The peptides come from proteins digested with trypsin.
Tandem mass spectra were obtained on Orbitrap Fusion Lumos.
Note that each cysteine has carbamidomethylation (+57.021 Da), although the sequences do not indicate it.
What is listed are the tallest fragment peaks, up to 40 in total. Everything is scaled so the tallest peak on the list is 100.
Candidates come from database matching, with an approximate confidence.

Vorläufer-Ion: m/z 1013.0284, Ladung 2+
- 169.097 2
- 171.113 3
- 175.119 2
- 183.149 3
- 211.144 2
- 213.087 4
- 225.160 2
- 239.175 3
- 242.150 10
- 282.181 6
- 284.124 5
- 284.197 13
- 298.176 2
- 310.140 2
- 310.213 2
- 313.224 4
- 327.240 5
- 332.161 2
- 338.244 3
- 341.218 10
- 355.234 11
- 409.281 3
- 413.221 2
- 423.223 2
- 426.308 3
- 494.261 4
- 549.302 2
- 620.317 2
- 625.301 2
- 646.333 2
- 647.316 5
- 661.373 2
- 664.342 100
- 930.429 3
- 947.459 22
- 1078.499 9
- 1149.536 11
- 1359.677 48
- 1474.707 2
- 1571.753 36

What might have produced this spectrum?
LGIAVPDPIAMPADPYTQR
Estimated confidence: confident

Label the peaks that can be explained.
169.097	PA internal
171.113	b2
175.119	y1
183.149	PI-CO internal
211.144	PI internal
213.087	PD internal
242.150	GIA internal
282.181	PIA internal
284.124	PAD internal
284.197	b3
310.140	PDP internal
327.240	a4
341.218	GIAV internal
355.234	b4
413.221	PIAM internal
423.223	PDPI internal
494.261	PDPIA internal
625.301	PDPIAM internal
646.333	y5-H2O
647.316	y5-NH3
664.342	y5
930.429	y8-NH3
947.459	y8
1078.499	y9
1149.536	y10
1359.677	y12
1474.707	y13
1571.753	y14

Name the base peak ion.
The identity of the m/z 664.342 peak is y5: the last 5 residues (PYTQR), charge 1+.

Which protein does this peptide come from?
DM10 domain-containing protein (g.39569, A0A1B6EXX9, Cuerna arida), residues 185 to 203 (shared; other genes: 2).

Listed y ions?
y1, y5, y8, y9, y10, y12, y13 and y14.

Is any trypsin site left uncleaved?
There are none.